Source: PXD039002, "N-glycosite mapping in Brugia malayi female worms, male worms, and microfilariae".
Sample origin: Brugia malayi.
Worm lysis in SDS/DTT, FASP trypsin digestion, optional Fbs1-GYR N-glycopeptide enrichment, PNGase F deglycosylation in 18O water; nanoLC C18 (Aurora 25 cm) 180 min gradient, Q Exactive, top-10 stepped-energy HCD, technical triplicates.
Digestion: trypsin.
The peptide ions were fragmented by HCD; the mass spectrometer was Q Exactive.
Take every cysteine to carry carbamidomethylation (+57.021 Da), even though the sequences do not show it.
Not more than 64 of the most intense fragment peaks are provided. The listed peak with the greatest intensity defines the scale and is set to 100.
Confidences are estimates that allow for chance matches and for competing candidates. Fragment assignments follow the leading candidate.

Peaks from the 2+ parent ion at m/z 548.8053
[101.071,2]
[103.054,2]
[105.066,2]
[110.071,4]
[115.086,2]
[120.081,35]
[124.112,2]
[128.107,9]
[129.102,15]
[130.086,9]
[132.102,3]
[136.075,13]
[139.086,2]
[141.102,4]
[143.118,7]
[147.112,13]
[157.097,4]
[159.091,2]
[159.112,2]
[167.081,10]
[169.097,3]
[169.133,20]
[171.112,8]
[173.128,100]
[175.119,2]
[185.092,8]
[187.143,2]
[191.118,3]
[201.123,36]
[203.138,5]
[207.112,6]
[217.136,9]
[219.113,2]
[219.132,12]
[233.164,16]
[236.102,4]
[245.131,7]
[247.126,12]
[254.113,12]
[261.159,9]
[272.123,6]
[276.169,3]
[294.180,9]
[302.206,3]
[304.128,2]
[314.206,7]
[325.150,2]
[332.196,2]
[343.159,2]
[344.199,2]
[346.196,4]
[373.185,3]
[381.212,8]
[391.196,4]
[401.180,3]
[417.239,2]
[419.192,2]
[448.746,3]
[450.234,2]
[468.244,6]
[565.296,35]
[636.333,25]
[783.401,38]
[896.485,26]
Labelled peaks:
* 120.081 = immonium F
* 129.102 = y1-H2O
* 130.086 = y1-NH3
* 141.102 = AP-CO internal
* 147.112 = y1
* 157.097 = PS-CO internal
* 167.081 = PS-H2O internal
* 169.097 = AP internal
* 173.128 = a2
* 185.092 = PS internal
* 191.118 = FA-CO internal
* 201.123 = b2
* 219.113 = FA internal
* 233.164 = IF-CO internal
* 254.113 = PSS-H2O internal
* 261.159 = IF internal
* 272.123 = PSS internal
* 276.169 = y2-H2O
* 294.180 = y2
* 314.206 = b3
* 332.196 = IFA internal
* 343.159 = APSS internal
* 381.212 = y3
* 419.192 = PSSF internal
* 448.746 = y8++
* 450.234 = y4-H2O
* 468.244 = y4
* 565.296 = y5
* 636.333 = y6
* 783.401 = y7
* 896.485 = y8
Candidate peptides:
* SIIFAPSSFK | 99%
Modifications: none | Calculated monoisotopic mass: 1095.5964 Da | Explained intensity: 73% | Cleavages seen: 8 of 9 | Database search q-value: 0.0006 | Protein match: Choline O-acetyltransferase (bma-cha-1, A0A0H5SEW5) | Taxon: Brugia malayi | Termini: one end was not made by the enzyme